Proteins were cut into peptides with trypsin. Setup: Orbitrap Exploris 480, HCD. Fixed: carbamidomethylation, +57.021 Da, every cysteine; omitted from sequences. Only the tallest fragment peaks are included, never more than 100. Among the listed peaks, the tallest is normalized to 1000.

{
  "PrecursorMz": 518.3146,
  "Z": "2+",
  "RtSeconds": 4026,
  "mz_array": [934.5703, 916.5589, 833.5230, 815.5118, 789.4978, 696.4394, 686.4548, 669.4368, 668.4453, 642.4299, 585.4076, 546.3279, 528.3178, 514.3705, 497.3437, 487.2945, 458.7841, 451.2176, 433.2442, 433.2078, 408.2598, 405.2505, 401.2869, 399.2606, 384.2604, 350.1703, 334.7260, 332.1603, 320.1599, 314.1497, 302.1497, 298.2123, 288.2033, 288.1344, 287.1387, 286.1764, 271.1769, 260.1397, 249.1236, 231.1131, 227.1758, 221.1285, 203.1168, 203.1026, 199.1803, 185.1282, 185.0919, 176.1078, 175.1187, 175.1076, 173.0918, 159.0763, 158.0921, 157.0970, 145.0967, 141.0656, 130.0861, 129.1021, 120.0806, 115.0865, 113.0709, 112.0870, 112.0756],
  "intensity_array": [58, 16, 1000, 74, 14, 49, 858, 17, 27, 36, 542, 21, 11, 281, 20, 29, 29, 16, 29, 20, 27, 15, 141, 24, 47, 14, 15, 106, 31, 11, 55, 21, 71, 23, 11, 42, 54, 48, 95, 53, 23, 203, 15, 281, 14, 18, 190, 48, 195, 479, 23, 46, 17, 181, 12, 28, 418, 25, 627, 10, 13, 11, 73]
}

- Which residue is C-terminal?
  The residue is arginine (R).

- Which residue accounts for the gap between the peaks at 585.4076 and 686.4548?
  A residue mass of 101.0477, that of threonine (T), matches the observed gap of 101.0472.

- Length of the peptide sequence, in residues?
  9 amino acid residues.

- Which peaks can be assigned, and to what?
  833.5230 y7; 686.4548 y6; 120.0806 F immonium; 585.4076 y5; 175.1076 a2; 203.1026 b2; 514.3705 y4; 221.1285 int TF-CO; 175.1187 y1; 185.0919 b2-H2O; 401.2869 y3; 332.1603 b3-H2O; 249.1236 int TF; 815.5118 y7-H2O; 288.2033 y2; 934.5703 y8; 302.1497 int FTA-H2O; 271.1769 y2-NH3; 231.1131 int TF-H2O; 384.2604 y3-NH3; 286.1764 int TAL; 320.1599 int FTA; 433.2442 int FTAL; 458.7841 y8-H2O 2+; 668.4453 y6-H2O; 408.2598 y7-H2O 2+; 399.2606 int TALL; 173.0918 int TA; 227.1758 int LL; 298.2123 int ALL; 497.3437 y4-NH3; 433.2078 b4-H2O; 185.1282 int AL; 158.0921 y1-NH3; 916.5589 y8-H2O; 451.2176 b4; 334.7260 y6-H2O 2+; 199.1803 int LL-CO; 350.1703 b3; 145.0967 int TA-CO; 112.0870 R-NH3 immonium

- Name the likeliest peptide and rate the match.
  TTFTALLLR
Estimated probability: 99%
Runners-up: none close

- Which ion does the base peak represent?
  m/z 833.5230 is y7: the last 7 residues (FTALLLR), charge 1+.

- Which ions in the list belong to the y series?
  y1, y2, y3, y4, y5, y6, y7 and y8.

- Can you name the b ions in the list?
  b2, b3 and b4.

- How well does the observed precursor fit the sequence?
  Since the calculated m/z is 518.3135, the error works out to +2.1 ppm.